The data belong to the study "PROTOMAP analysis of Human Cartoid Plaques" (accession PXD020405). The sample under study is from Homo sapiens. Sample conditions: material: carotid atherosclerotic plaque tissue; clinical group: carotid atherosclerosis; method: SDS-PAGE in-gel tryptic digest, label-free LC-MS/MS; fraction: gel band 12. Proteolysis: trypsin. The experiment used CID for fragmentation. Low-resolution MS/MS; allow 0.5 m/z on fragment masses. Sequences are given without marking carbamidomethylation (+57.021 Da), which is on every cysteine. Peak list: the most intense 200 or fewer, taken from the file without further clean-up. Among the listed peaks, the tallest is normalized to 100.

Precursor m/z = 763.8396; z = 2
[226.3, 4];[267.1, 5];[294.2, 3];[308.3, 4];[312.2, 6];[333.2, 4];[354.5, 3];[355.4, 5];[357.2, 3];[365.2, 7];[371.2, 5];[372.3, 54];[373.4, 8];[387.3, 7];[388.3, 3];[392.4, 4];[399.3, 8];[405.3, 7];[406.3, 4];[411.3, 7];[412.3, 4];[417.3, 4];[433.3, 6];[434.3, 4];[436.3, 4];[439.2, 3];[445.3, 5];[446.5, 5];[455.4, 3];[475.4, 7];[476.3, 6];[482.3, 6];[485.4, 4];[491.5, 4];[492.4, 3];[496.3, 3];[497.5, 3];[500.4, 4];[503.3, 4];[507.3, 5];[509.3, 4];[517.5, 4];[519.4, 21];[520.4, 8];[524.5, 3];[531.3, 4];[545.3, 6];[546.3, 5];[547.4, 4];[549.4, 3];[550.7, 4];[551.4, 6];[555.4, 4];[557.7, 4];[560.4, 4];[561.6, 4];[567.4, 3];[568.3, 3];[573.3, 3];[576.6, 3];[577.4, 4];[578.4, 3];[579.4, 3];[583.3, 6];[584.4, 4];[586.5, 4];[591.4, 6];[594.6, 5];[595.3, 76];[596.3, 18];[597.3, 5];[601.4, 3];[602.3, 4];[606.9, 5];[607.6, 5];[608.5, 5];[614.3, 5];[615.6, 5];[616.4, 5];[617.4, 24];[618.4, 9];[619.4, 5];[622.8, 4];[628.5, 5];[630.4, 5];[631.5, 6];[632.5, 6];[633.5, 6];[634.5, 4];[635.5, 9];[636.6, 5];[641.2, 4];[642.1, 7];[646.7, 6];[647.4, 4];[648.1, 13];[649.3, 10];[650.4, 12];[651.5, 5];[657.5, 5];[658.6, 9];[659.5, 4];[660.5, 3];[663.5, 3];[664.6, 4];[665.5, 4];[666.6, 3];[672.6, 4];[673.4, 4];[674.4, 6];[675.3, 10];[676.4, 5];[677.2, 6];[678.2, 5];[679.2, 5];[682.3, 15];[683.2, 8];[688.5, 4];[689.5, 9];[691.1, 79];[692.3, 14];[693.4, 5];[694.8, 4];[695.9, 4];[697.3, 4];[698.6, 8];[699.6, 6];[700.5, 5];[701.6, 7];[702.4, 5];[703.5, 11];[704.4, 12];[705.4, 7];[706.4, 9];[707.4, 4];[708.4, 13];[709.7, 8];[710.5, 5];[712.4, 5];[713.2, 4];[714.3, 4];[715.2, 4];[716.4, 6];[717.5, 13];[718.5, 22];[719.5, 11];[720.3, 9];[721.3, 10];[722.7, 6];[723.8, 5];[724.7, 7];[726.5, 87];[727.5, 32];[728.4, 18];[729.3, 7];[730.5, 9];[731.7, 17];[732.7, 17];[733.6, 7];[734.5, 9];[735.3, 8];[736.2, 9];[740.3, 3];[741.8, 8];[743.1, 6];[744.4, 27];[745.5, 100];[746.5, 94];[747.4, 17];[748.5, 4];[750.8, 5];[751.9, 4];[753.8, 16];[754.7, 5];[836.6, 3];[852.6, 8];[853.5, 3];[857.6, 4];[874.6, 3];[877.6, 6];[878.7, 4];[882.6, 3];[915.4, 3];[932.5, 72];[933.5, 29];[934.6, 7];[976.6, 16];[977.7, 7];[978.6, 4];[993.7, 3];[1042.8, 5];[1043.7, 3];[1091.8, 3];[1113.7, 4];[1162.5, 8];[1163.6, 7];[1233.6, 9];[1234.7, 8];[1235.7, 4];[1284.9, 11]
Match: DWHGVPGQVDAAM[+15.9949]AG (99%)
PTMs: oxidation on M13 | Molecular formula: C65H95N19O22S | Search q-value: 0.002 | Protein match: Vitronectin (VTN, P04004) | Location: 338-352 | Taxon: Homo sapiens | Termini: one end was not made by the enzyme | Residues whose order the peaks leave open: W2-H3, P6-Q8
Fragment assignments: 294.2: y3+; 365.2: y4+; 436.3: y5+; 439.2: b3+; 496.3: b4+; 595.3: b5+; 596.3: b5+ iso1; 617.4: b12++; 650.4: y7+; 651.5: y7+ iso1; 674.4: b6-H2O+; 691.1: b13++; 706.4: y14++; 726.5: b14++; 932.5: y10+; 933.5: y10+ iso1; 976.6: b9+; 977.7: b9+ iso1; 1162.5: b11+; 1163.6: b11+ iso1; 1233.6: b12+; 1234.7: b12+ iso1